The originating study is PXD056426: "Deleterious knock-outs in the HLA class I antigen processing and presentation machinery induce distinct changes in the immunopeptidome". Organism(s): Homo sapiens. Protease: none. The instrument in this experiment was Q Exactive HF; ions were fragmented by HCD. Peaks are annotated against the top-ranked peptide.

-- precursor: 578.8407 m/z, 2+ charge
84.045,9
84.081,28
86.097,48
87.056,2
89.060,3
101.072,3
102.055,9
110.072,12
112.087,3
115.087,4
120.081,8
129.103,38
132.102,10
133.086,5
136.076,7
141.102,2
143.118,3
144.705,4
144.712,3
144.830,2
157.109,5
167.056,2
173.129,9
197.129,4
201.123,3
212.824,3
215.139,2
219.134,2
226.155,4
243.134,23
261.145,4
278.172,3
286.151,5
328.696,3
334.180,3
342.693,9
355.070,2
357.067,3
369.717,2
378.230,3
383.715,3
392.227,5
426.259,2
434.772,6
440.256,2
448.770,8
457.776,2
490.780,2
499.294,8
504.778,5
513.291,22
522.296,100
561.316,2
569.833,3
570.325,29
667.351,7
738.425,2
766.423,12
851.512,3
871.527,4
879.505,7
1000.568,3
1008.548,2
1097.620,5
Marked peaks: 84.045 = imm. E-18 | 86.097 = imm. L/I | 102.055 = imm. E | 112.087 = imm. R-17 | 132.102 = y1 | 243.134 = y2-18 | 261.145 = y2 | 278.172 = b4^2 | 286.151 = b2 | 334.180 = b5-17^2 | 342.693 = b5^2 | 383.715 = b6-17^2 | 392.227 = b6^2 | 440.256 = b7-17^2 | 448.770 = b7^2 | 504.778 = b8-17^2 | 513.291 = b8^2 | 569.833 = p-18^2 | 570.325 = p-17^2 | 667.351 = b5-17 | 766.423 = b6-17 | 871.527 = y7 | 879.505 = b7-17 | 1000.568 = y8 | 1008.548 = b8-17
Assignment: RELREVIEL
Confidence: 99%
Other contenders: none in contention
Modified residues: none | Chemical formula: C50H89N15O16 | Calculated mass: 1155.6612 Da | Precursor error: +4.9 ppm | Intensity explained: 44% | Bond coverage: 7 of 8 | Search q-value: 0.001